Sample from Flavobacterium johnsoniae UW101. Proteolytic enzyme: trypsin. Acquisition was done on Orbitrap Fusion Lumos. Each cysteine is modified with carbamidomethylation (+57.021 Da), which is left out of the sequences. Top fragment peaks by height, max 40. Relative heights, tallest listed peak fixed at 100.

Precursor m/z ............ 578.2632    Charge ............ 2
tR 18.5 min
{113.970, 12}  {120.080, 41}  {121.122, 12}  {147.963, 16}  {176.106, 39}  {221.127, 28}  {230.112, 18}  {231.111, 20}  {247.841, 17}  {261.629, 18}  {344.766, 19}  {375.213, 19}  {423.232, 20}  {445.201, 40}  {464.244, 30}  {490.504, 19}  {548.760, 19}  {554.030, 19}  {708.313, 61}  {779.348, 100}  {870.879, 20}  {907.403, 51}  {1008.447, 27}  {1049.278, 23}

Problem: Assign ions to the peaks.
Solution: {"779.348": "y7", "708.313": "y6", "907.403": "y8", "120.080": "immonium F", "445.201": "y8-H2O²⁺", "464.244": "y4", "221.127": "a2", "1008.447": "y9", "231.111": "b2-H2O", "230.112": "internal-TQ"}

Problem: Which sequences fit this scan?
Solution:
#1 FTQAEDSTTR, 99%

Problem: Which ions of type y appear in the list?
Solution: y4, y6, y7, y8 and y9.